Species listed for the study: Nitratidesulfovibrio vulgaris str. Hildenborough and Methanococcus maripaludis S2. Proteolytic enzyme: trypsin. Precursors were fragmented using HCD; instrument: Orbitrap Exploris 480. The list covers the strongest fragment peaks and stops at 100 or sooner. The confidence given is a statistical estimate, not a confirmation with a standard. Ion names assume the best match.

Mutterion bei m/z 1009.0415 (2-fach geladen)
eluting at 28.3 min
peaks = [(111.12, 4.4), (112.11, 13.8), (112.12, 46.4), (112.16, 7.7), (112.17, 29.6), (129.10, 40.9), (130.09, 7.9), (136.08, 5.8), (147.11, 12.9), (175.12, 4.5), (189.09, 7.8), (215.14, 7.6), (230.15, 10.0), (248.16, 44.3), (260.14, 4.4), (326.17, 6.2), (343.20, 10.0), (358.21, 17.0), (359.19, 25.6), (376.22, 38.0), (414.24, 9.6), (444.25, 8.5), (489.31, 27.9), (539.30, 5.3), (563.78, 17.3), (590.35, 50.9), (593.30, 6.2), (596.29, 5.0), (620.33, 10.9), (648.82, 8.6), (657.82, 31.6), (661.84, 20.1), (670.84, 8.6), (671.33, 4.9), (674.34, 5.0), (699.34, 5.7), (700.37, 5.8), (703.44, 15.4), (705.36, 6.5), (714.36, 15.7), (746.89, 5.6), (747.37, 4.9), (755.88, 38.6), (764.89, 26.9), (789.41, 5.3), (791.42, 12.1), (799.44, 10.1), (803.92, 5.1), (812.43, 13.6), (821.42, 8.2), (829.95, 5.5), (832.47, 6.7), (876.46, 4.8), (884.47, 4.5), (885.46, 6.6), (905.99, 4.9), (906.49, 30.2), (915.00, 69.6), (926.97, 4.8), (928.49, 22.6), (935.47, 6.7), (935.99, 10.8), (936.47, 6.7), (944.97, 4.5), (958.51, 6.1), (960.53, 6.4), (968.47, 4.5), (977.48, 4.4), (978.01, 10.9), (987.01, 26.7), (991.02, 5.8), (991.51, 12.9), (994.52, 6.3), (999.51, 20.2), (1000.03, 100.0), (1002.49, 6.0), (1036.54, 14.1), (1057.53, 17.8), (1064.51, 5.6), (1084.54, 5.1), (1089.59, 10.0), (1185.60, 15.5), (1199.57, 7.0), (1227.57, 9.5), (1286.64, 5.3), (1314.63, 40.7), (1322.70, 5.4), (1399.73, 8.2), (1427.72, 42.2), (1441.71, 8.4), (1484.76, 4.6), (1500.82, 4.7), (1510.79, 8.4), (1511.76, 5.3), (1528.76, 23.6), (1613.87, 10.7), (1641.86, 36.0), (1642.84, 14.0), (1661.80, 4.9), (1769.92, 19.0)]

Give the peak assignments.
147.11 (y1 +K), 248.16 (y2 +T), 376.22 (y3 +Q), 489.31 (y4 +L), 590.35 (y5 +T), 703.44 (y6 +I), 832.47 (y7 +E), 960.53 (y8 +Q), 1089.59 (y9 +E), 915.00 (y15++), 958.51 (y16++ +S), 189.09 (b2 +TS), 539.30 (b5 +PPR), 799.44 (b7 +FL), 928.49 (b8 +E), 1057.53 (b9 +E), 1185.60 (b10 +Q), 593.30 (b10++), 1314.63 (b11 +E), 657.82 (b11++), 1427.72 (b12 +I), 714.36 (b12++), 1528.76 (b13 +T), 764.89 (b13++), 1641.86 (b14 +L), 821.42 (b14++), 1769.92 (b15 +Q), 885.46 (b15++), 935.99 (b16++ +T), 129.10 (y1-H2O), 130.09 (y1-NH3), 230.15 (y2-H2O), 358.21 (y3-H2O), 359.19 (y3-NH3), 905.99 (y15-H2O++), 906.49 (y15-NH3++), 648.82 (b11-H2O++), 705.36 (b12-H2O++), 1511.76 (b13-NH3), 755.88 (b13-H2O++), 812.43 (b14-H2O++), 876.46 (b15-H2O++), 926.97 (b16-H2O++), 1286.64 (a11), 1399.73 (a12), 1613.87 (a14), 1000.03 (p-H2O++), 215.14 (int. IT), 343.20 (int. TLQ), 444.25 (int. TLQT)

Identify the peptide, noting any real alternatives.
TSPPRFLEEQEITLQTK [very strong]